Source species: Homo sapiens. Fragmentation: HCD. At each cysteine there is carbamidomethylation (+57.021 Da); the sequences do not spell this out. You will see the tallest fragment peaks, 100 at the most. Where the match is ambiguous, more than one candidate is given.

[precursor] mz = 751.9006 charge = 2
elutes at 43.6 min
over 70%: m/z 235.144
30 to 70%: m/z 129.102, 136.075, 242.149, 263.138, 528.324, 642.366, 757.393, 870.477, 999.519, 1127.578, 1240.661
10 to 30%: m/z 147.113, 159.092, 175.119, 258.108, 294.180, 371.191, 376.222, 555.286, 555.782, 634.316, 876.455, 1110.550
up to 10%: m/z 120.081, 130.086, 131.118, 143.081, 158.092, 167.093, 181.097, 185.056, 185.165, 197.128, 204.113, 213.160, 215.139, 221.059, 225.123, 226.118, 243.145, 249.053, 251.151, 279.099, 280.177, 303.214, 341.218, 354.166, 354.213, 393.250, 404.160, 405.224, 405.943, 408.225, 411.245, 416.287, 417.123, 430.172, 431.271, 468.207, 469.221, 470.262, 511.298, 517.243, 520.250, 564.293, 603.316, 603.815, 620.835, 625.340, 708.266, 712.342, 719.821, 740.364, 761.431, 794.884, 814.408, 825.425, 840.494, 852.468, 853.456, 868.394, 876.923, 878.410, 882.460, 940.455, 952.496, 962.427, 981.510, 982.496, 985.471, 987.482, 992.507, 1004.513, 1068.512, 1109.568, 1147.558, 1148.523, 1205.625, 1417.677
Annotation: 175.119 y(1), 303.214 y(2), 431.271 y(4), 528.324 y(5), 642.366 y(6), 757.393 y(7), 870.477 y(8), 999.519 y(9), 1127.578 y(10), 564.293 y(10) 2+, 1240.661 y(11), 620.835 y(11) 2+, 263.138 b(2), 376.222 b(3), 158.092 y(1)-NH3, 511.298 y(5)-NH3, 625.340 y(6)-NH3, 740.364 y(7)-NH3, 852.468 y(8)-H2O, 853.456 y(8)-NH3, 981.510 y(9)-H2O, 982.496 y(9)-NH3, 1109.568 y(10)-H2O, 1110.550 y(10)-NH3, 555.286 y(10)-H2O 2+, 555.782 y(10)-NH3 2+, 235.144 a(2), 185.165 internal-VL-CO, 213.160 internal-VL, 226.118 internal-PGA, 242.149 internal-LQ, 258.108 internal-QE, 341.218 internal-VLQ, 354.213 internal-PGAK, 371.191 internal-LQE, 470.262 internal-VLQE, 136.075 immonium Y
Likeliest peptide: YVLQELDNPGAKR
ID confidence: very high
Close rivals: none
Mods: none
Chemical formula: C66H107N19O21
Calculated mass: 1501.7889 Da
Intensity explained: 69%
Source protein: X-ray repair cross-complementing protein 6 (XRCC6, P12956)
Protein's organism: Homo sapiens
Observed mass: 1501.787 Da